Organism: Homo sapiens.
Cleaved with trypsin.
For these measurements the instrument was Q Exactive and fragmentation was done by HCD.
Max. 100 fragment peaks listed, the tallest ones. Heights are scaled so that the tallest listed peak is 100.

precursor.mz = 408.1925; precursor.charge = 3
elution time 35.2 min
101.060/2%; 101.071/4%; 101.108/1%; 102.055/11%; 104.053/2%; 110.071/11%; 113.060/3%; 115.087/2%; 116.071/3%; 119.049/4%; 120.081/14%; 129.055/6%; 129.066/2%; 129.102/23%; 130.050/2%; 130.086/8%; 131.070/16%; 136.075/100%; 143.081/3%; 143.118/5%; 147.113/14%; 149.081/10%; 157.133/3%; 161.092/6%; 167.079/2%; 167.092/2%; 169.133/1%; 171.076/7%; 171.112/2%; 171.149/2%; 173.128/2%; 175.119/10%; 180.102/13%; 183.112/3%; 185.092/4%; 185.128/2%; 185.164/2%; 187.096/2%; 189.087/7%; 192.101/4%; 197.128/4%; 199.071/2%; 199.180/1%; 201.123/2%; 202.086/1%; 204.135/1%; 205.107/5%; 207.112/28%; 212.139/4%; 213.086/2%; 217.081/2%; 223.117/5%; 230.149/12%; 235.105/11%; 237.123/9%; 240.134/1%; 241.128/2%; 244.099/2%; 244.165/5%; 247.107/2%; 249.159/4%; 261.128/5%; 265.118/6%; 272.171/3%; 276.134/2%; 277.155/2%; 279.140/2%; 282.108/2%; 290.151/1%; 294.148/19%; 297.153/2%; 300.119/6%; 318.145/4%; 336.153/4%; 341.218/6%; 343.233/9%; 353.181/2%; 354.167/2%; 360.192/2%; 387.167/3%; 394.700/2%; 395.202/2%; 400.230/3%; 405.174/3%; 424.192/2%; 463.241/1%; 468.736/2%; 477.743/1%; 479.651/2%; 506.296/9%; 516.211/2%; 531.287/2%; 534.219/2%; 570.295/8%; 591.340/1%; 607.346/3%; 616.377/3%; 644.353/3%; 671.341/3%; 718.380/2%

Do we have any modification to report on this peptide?
Yes - oxidation on M9.

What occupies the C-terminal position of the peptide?
K, lysine.

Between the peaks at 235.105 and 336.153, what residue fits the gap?
A residue mass of 101.048, that of threonine (T), matches the observed gap of 101.048.

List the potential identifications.
- AYTSETYLM[+15.9949]K [99%]

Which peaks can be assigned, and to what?
- y1 +K, 147.113
- y2 +M[+15.9949], 294.148
- y4 +YL, 570.295
- y5 +T, 671.341
- b2 +AY, 235.105
- b3 +T, 336.153
- y1-H2O, 129.102
- y1-NH3, 130.086
- y2-CH4SO, 230.149
- y2-H2O, 276.134
- y3-CH4SO, 343.233
- y4-CH4SO, 506.296
- y5-CH4SO, 607.346
- b3-H2O, 318.145
- b4-H2O, 405.174
- b5-H2O, 534.219
- a2, 207.112
- internal YLM[+15.9949], 424.192
- imm. K, 101.108
- imm. E, 102.055
- imm. M, 104.053
- imm. Y, 136.075

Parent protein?
Zinc finger protein 384 (ZNF384, Q8TF68), residues 441 to 450 (not unique: other genes encoding it, 1).

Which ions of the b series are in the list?
b2 and b3.